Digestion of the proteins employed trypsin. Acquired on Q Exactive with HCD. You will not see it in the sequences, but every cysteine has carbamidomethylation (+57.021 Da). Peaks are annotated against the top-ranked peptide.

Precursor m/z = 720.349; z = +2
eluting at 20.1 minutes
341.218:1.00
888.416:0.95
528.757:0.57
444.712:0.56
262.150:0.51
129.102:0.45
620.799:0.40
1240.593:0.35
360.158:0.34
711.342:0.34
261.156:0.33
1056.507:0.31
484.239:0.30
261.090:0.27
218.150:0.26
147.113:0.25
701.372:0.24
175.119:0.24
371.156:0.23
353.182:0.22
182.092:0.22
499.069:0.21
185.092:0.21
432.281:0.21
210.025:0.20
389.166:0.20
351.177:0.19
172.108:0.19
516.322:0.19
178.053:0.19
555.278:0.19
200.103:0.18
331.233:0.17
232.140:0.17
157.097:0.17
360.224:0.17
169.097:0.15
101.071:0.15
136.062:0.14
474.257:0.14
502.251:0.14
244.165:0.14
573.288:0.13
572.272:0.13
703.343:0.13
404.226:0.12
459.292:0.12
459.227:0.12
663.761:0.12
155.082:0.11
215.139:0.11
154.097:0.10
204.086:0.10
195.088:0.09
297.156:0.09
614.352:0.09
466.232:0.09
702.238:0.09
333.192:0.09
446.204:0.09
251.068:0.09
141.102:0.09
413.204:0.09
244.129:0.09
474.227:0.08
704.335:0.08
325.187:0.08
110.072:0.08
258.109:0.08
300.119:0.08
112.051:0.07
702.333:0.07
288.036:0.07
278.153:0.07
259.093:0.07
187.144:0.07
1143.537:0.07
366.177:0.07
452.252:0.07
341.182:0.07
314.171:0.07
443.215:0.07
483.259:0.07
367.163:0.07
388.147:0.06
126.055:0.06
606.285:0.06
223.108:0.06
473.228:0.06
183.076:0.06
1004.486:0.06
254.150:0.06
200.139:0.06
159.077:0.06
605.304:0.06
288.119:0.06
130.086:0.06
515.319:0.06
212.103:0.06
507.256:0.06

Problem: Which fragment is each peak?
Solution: a1 (101.07), a2 (172.11), y1 (175.12), b2-H2O (182.09), b2-NH3 (183.08), b2 (200.10), b3 (297.16), internal APSP (353.18), b4-H2O (366.18), b4-NH3 (367.16), internal SGQD (388.15), y3 (404.23), y8++ (444.71), y10++ (528.76), y11++ (572.27), y12++ (620.80), y6 (704.34), parent-H2O++ (711.34), y8 (888.42), y10 (1056.51), y11 (1143.54), y12 (1240.59)

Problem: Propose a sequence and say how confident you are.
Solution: QAPSPAPSGQDTQR (confidence 0.99)

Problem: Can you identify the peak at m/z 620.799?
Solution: m/z 620.799: y12++, the last 12 residues (PSPAPSGQDTQR), charge 2+.

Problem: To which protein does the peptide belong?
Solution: Adenylyl cyclase-associated protein (PLOB_00029836, A0ABN8NUV2), residues 232 to 245.